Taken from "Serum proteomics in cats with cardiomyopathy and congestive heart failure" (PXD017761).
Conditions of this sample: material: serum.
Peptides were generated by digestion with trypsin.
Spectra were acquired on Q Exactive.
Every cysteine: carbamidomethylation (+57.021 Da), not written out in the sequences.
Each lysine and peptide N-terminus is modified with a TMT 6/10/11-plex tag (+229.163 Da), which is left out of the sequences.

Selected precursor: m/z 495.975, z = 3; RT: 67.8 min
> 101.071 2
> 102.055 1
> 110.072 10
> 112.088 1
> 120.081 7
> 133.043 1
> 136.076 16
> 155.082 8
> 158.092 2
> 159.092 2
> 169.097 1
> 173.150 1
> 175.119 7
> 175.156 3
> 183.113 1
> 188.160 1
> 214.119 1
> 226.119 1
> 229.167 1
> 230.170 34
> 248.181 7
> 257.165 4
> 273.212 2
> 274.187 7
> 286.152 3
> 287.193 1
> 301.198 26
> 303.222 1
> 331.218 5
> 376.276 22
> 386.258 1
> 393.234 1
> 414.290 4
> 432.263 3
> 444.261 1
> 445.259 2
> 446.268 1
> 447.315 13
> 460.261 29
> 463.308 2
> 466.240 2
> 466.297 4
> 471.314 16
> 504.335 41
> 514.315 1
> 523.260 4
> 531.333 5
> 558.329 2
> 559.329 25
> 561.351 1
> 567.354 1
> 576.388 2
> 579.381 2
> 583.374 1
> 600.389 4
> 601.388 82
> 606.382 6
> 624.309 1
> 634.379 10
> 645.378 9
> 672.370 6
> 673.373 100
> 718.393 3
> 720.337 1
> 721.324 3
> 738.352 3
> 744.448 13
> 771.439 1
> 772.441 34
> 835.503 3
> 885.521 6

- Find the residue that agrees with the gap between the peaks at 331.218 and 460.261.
  Peak-to-peak difference 129.043; matches glutamate (E), residue mass 129.043.

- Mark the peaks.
  376.276 [y1], 447.315 [y2], 504.335 [y3], 601.388 [y4], 301.198 [y4 2+], 331.218 [b1], 460.261 [b2], 559.329 [b3], 673.373 [b4], 772.441 [b5], 885.521 [b6], 583.374 [y4-H2O], 303.222 [a1], 432.263 [a2], 531.333 [a3], 645.378 [a4], 744.448 [a5], 155.082 [internal PG], 214.119 [internal VN], 226.119 [internal PGA], 102.055 [Imm-E], 230.170 [tag ion]

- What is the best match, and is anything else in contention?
  - TEVNVLPGAK | 0.99
Likely co-fragmented peptide: AIGYLNTGYQR (3+, m/z 495.61): 175.119 [y1], 414.290 [b2], 466.240 [y3], 471.314 [b3], 523.260 [y4], 624.309 [y5], 634.379 [b4], 738.352 [y6]